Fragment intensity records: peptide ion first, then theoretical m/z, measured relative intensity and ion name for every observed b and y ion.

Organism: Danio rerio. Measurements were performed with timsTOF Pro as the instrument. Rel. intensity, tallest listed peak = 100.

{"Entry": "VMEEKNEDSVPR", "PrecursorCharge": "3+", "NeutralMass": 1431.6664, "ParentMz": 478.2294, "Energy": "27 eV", "ms2": {"272.172": [65, "y2"],"458.272": [91, "y4"],"472.743": [100, "y8(2+)"],"573.299": [11, "y5"],"601.786": [66, "y10(2+)"],"667.306": [61, "y11(2+)"],"702.342": [14, "y6"],"816.385": [80, "y7"],"944.480": [36, "y8"]}}

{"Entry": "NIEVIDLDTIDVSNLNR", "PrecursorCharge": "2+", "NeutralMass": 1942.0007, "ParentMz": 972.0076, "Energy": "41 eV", "ms2": {"228.134": [48, "b2"],"289.162": [7, "y2"],"357.177": [21, "b3"],"402.246": [8, "y3"],"456.245": [100, "b4"],"516.289": [20, "y4"],"569.329": [15, "b5"],"603.321": [44, "y5"],"684.356": [33, "b6"],"702.389": [39, "y6"],"797.440": [39, "b7"],"817.416": [51, "y7"],"912.467": [17, "b8"],"930.500": [7, "y8"],"1013.515": [17, "b9"],"1031.548": [7, "y9"],"1126.599": [10, "b10"],"1146.575": [33, "y10"],"1259.659": [10, "y11"],"1374.686": [33, "y12"]}}

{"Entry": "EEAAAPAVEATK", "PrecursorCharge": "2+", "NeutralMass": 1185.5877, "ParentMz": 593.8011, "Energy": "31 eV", "ms2": {"248.160": [8, "y2"],"259.092": [26, "b2"],"319.198": [16, "y3"],"330.130": [29, "b3"],"401.167": [70, "b4"],"448.240": [30, "y4"],"472.204": [35, "b5"],"547.309": [29, "y5"],"618.346": [20, "y6"],"715.398": [100, "y7"],"786.436": [46, "y8"],"857.473": [70, "y9"],"868.405": [8, "b9"],"928.510": [11, "y10"],"1057.552": [4, "y11"]}}

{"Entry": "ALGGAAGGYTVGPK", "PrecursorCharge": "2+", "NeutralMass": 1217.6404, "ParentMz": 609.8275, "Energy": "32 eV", "ms2": {"242.150": [9, "b3"],"244.166": [9, "y2"],"299.171": [18, "b4"],"301.187": [42, "y3"],"370.208": [12, "b5"],"400.255": [9, "y4"],"441.246": [11, "b6"],"501.303": [31, "y5"],"555.289": [13, "b8"],"664.366": [15, "y6"],"718.352": [4, "b9"],"721.388": [31, "y7"],"778.409": [82, "y8"],"849.446": [100, "y9"],"918.468": [9, "b11"],"920.484": [19, "y10"],"975.489": [5, "b12"],"977.505": [30, "y11"],"1034.526": [60, "y12"]}}

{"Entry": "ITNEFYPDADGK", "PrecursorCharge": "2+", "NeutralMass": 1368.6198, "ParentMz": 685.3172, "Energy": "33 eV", "ms2": {"204.134": [45, "y2"],"215.139": [26, "b2"],"319.161": [12, "y3"],"329.182": [13, "b3"],"390.198": [21, "y4"],"458.225": [27, "b4"],"505.225": [13, "y5"],"602.278": [100, "y6"],"605.293": [17, "b5"],"765.341": [25, "y7"],"768.356": [6, "b6"],"912.410": [7, "y8"],"1041.452": [26, "y9"],"1051.473": [6, "b9"],"1155.495": [18, "y10"],"1256.543": [10, "y11"]}}